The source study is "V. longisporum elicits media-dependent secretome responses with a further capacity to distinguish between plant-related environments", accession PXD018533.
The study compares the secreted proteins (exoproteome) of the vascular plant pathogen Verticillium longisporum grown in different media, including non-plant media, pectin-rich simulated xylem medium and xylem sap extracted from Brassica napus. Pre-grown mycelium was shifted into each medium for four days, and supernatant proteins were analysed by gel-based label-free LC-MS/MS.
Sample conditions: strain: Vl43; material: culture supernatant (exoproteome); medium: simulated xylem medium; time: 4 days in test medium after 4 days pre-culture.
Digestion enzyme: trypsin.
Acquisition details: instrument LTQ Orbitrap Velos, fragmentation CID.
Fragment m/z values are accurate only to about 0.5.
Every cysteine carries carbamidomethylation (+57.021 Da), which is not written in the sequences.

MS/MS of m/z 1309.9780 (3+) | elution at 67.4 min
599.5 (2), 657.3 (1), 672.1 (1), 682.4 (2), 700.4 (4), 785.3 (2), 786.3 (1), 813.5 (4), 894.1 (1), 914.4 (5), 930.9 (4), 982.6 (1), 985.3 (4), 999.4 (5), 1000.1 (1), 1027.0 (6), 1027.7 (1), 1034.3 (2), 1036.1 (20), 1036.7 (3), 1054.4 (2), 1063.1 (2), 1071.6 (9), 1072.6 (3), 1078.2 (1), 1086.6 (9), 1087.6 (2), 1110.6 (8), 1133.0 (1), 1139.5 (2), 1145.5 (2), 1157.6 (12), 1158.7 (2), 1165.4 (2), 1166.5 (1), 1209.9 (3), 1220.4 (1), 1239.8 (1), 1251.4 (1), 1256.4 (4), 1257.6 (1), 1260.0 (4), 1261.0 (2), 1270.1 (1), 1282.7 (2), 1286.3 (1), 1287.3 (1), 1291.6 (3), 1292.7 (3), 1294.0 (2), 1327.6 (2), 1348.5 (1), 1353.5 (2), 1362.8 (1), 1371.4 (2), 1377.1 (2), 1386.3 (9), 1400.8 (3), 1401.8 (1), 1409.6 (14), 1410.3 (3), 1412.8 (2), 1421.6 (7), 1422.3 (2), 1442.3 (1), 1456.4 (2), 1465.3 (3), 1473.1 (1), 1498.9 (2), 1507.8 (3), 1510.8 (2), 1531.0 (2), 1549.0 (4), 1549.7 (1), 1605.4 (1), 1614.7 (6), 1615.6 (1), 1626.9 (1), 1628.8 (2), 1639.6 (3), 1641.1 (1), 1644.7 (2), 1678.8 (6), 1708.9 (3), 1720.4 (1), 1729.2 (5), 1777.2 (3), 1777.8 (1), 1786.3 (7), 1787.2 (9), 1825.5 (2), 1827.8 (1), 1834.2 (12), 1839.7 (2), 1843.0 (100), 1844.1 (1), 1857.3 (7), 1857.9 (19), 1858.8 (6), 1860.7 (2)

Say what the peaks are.
1843.0 b34++; 1036.1 y19++; 1857.9 b17; 1409.6 b13 or y25++; 1157.6 y10; 1834.2 b34-H2O++ or b34-NH3++; 1086.6 y9; 1386.3 b26++; 1071.6 y20++; 1110.6 b11; 1421.6 b27++; 1786.3 b33++; 1858.8 b17 isotope; 1678.8 b31++; 1027.0 y19-H2O++; 1614.7 b30++; 914.4 b9; 1729.2 b32++; 700.4 y6; 813.5 y7; 930.9 y17++; 1260.0 y23++; 1708.9 y31++; 1465.3 b28++; 1507.8 y27++; 1639.6 b15; 1209.9 y22++; 1400.8 y25-H2O++; 1628.8 y30++; 1510.8 b14; 1158.7 y10 isotope; 1087.6 y9 isotope

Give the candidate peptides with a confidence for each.
(-17.03)-QASEICGGKPVWLTEFAPLSEDDSAVASWIQTNIPK
Confidence: near certain, 99%

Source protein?
Asl1-like glycosyl hydrolase catalytic domain-containing protein (BN1708_012349, A0A0G4L911), residues 298 to 333; the same sequence is also encoded elsewhere (other genes: 1).

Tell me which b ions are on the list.
b9, b11, b14, b15, b17, b26, b27, b28, b30, b31, b32, b33 and b34.

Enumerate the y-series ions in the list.
y6, y7, y9, y10, y17, y19, y20, y22, y23, y27, y30 and y31.